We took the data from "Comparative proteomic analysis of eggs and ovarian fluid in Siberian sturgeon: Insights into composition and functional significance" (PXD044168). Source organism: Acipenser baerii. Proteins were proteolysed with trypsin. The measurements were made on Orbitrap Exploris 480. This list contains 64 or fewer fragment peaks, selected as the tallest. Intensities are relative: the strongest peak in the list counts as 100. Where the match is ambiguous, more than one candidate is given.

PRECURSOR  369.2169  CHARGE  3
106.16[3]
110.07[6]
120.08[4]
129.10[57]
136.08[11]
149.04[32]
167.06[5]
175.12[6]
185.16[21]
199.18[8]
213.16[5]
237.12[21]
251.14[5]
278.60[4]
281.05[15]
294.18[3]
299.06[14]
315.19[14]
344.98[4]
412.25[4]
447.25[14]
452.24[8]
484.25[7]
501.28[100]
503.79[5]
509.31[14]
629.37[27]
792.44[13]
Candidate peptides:
  VLTYKPTQR (99%)
Modifications: none; Chemical formula: C50H84N14O14; Theoretical neutral mass: 1104.6291 Da; Precursor mass error: -0.2 ppm; Share of listed intensity explained: 54%; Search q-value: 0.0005; Observed mass: 1104.629 Da; Peptide ends: one end was not made by the enzyme; Order taken from the database: P6-Q8
Annotation:
mz,ion
175.12,y1 +R
501.28,y4 +PTQ
251.14,y4^2+
629.37,y5 +K
315.19,y5^2+
792.44,y6 +Y
447.25,y7^2+ +T
503.79,y8^2+ +L
213.16,b2 +VL
484.25,y4-NH3
294.18,b5-H2O^2+
185.16,a2
136.08,immonium Y